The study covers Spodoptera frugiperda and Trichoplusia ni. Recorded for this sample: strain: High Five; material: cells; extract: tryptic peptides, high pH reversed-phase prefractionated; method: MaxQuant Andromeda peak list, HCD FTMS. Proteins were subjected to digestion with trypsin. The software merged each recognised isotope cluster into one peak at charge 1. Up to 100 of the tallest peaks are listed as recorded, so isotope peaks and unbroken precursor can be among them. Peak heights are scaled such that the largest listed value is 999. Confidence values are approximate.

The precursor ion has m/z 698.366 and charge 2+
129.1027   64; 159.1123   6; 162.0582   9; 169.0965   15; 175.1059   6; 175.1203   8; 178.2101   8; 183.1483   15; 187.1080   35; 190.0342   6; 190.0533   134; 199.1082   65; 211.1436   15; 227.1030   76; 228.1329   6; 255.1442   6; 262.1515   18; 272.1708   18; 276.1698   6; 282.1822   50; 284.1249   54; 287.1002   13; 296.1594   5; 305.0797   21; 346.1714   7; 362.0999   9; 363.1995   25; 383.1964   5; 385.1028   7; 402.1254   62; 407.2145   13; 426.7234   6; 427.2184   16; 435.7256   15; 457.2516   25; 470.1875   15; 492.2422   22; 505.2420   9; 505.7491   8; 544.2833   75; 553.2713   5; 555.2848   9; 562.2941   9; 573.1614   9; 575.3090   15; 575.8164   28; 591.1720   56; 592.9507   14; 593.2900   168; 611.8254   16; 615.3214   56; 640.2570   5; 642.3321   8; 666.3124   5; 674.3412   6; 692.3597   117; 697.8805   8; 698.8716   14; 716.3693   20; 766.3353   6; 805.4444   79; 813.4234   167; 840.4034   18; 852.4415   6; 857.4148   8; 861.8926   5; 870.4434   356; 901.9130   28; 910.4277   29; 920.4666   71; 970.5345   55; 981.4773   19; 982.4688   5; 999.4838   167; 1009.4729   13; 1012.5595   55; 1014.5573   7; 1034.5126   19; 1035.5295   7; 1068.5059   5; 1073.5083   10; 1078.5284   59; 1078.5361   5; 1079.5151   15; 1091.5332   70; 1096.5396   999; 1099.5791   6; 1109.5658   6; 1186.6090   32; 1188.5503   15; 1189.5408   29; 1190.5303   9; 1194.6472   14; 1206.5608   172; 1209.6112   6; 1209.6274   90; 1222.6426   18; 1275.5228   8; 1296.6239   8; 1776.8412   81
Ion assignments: a2 at 159.11; b2-H2O at 169.10; y1 at 175.12; internal LP-CO at 183.15; b2 at 187.11; internal PT at 199.11; internal LP at 211.14; internal PE at 227.10; y2-NH3 at 255.14; y2 at 272.17; b3-H2O at 282.18; internal PEG at 284.12; y8(2+) at 407.21; y9-H2O(2+) at 426.72; internal SLPE at 427.22; y9(2+) at 435.73; y4 at 457.25; y5 at 544.28; y6 at 615.32; y7 at 716.37; y8 at 813.42; b9 at 852.44; y9 at 870.44; y10-H2O at 981.48; y10-NH3 at 982.47; y10 at 999.48; y11-H2O at 1078.53; y11-NH3 at 1079.52; y11 at 1096.54; y12 at 1209.63
Interpretation: VSLPEGPTASGQPR [near certain, 99%]
Modifications: none | Chemical formula: C59H98N18O21 | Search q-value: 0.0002 | Species: Trichoplusia ni | Residues the ladder does not order: V1-S2, G11-Q12